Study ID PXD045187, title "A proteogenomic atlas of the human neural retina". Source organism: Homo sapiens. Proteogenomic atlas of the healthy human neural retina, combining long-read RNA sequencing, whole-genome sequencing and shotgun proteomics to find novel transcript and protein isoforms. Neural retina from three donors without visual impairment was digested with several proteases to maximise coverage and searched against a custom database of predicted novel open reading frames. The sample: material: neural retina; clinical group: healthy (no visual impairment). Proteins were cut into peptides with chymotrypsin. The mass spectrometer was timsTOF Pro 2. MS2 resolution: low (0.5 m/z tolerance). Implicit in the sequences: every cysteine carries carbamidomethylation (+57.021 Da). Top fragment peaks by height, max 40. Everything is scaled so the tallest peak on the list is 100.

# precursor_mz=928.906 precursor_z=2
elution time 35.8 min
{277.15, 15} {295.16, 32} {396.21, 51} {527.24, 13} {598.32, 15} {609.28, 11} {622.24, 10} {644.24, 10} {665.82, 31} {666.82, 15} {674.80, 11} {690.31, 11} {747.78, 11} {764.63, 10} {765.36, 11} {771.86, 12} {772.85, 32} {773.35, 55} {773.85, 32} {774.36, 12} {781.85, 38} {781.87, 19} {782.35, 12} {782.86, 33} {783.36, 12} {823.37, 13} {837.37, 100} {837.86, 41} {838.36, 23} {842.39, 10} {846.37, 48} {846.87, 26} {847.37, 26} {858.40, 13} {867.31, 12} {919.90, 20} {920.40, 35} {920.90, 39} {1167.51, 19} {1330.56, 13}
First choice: IAFEHPEEVDYMTEF
Chance of being right: 90%
Modified residues: none
Chemical formula: C85H117N17O28S
Calculated mass: 1855.7975 Da
Matched intensity: 32%
Backbone bonds with an ion: 6 of 14
Species: Homo sapiens
Neutral mass: 1855.797 Da
Stretches of unproven order: I1-H5, P6-D10
Annotation: 277.15 = y2-H2O+, 295.16 = y2+, 396.21 = y3+, 527.24 = y4+, 598.32 = b5+, 665.82 = b11++, 690.31 = y5+, 781.85 = b13++, 846.37 = b14++, 919.90 = parent-H2O++, 1167.51 = b10+, 1330.56 = b11+